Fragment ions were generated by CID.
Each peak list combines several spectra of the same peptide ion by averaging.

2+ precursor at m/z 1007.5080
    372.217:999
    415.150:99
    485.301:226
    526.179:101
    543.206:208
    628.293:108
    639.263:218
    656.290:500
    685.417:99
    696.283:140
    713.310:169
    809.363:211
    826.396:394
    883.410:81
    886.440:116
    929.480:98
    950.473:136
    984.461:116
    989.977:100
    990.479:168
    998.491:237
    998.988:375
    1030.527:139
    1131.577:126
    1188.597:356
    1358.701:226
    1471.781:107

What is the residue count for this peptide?
19 residues long.

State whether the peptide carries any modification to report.
Affirmative: deamidation on N3.

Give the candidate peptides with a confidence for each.
NQN[Deamidated]GQLGLGTTEDSLLPQK
Reliability: 95%
Close rivals: none in contention

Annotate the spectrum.
y3+: 372.217
b4+: 415.150
y4+: 485.301
b5-NH3+: 526.179
b5+: 543.206
a6+: 628.293
b6-NH3+: 639.263
b6+: 656.290
y6+: 685.417
b7-NH3+: 696.283
b7+: 713.310
b8-NH3+: 809.363
b8+: 826.396
b9+: 883.410
y17++: 886.440
y8+: 929.480
y18++: 950.473
b10+: 984.461
precursor-H2O++: 998.491
precursor-NH3++: 998.988
y9+: 1030.527
y10+: 1131.577
y11+: 1188.597
y13+: 1358.701
y14+: 1471.781

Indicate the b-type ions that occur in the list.
b4, b5, b6, b7, b8, b9 and b10.

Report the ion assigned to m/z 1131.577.
The peak at m/z 1131.577 is the ion y10+, which here means the last 10 residues (TTEDSLLPQK), charge 1+.